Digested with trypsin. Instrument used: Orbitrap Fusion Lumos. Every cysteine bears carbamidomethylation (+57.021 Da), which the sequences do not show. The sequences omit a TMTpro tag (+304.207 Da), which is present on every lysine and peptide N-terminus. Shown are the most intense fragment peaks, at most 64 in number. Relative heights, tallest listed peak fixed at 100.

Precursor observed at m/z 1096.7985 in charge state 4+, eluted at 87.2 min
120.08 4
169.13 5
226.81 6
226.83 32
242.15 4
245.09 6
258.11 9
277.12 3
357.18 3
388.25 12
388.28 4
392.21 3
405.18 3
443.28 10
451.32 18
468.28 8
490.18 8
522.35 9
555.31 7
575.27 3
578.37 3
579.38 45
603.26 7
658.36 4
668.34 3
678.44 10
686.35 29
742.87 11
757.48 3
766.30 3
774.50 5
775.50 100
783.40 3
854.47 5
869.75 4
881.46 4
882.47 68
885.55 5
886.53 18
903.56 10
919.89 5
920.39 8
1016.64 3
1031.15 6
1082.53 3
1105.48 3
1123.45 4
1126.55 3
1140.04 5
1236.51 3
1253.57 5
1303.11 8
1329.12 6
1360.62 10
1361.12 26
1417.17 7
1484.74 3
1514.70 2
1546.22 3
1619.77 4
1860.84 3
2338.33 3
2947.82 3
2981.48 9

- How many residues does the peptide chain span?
  Residue count: 34.

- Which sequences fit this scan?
  YSMPVPM(ox)MNIINGGEHADNNVDIQEFMIQPVGAK
Posterior probability: 0.90
Alternatives: YSMPVPMM(ox)NIINGGEHADNNVDIQEFMIQPVGAK (0.10)

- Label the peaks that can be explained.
  y1 451.32; y2 522.35; y3 579.38; y4 678.44; y5 775.50; y5^2 388.25; y6 903.56; y7 1016.64; b1 468.28; b2 555.31; b3 686.35; b4 783.40; b5 882.47; b7 1126.55; b10 1484.74; b20^2 1253.57; b21^2 1303.11; b22^2 1360.62; b23^2 1417.17; y6-17 886.53; b3-18 668.34; a3 658.36; a5 854.47; int IQ 242.15; int PM(ox) 245.09; int QE 258.11; int EF 277.12; int DIQ 357.18; int QEF 405.18; int PM(ox)MN 490.18; int PM(ox)MNI 603.26; F immonium 120.08; b22^2 M+1 1361.12

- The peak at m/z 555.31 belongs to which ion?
  Ion b2 is the peak at m/z 555.31: the first 2 residues (YS), charge 1+.

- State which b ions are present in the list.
  b1, b2, b3, b4, b5, b7, b10, b20, b21, b22 and b23.

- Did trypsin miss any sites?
  No site was missed.

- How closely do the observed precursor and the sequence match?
  The expected m/z is 1096.7987, making the error -0.2 ppm.